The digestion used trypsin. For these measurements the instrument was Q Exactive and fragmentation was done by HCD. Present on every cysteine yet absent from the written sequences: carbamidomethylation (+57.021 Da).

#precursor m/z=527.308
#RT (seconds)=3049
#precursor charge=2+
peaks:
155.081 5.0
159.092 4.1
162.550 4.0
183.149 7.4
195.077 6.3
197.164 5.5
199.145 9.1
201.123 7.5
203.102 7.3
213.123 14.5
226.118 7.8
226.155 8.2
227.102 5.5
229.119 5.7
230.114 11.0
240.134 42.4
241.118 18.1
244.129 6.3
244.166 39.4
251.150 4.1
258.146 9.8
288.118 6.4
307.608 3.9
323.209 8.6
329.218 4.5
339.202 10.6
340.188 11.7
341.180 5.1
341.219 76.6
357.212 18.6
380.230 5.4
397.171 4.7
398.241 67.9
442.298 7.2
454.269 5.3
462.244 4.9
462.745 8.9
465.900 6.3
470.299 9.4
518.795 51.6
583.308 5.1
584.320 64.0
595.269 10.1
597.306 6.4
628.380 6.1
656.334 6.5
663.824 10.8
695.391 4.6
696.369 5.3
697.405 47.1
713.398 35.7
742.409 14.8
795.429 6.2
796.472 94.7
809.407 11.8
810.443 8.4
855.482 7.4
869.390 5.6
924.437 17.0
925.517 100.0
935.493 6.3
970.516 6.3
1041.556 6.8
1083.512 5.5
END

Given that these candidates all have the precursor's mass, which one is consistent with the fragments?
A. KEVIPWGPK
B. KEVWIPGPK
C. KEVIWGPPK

C

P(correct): 99%
Assigned peaks:
  155.08 internal-GP
  159.09 imm(W)
  201.12 internal-EV-CO
  226.16 y2-H2O
  229.12 internal-EV
  240.13 b2-H2O
  241.12 b2-NH3
  244.17 y2
  258.15 b2
  323.21 y3-H2O
  329.22 a3
  339.20 b3-H2O
  340.19 b3-NH3
  341.22 y3
  357.21 b3
  380.23 y4-H2O
  398.24 y4
  470.30 b4
  518.80 precursor-NH3++
  584.32 y5
  695.39 b6-H2O
  696.37 b6-NH3
  697.41 y6
  713.40 b6
  796.47 y7
  810.44 b7
  925.52 y8